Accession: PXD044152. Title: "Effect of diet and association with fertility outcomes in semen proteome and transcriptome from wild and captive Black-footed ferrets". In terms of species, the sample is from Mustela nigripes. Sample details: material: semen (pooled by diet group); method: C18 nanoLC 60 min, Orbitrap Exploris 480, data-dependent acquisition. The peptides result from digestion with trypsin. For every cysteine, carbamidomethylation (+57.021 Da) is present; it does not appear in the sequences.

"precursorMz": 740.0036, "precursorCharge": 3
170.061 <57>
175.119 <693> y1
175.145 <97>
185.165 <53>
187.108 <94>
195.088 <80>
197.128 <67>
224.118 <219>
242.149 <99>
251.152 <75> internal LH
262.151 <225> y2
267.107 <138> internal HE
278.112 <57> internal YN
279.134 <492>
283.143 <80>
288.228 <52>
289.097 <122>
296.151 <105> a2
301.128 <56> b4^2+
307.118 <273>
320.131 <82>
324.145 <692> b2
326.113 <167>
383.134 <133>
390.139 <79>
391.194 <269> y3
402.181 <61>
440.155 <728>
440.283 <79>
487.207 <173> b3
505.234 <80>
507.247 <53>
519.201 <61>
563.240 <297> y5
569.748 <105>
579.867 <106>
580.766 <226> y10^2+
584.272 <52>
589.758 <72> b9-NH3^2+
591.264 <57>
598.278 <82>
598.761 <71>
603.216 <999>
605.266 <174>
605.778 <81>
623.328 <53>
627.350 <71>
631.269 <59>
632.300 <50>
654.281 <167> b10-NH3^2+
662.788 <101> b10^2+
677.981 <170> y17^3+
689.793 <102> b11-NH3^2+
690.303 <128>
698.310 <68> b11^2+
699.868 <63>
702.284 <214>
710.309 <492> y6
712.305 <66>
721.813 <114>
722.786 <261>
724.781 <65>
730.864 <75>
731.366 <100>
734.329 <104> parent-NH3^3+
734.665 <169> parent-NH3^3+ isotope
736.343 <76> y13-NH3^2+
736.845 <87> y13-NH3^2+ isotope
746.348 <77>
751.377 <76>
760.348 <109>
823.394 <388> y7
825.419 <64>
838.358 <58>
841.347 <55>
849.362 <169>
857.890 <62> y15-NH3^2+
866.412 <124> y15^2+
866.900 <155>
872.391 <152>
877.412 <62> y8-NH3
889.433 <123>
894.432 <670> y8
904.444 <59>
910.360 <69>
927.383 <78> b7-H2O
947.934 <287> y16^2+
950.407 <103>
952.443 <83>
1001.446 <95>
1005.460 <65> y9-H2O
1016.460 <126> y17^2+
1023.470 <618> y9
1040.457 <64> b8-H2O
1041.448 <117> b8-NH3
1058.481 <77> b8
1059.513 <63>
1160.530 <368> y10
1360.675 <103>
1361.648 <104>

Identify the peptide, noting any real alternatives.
{"WHYNEQSLHEALFGDESR": "99%"}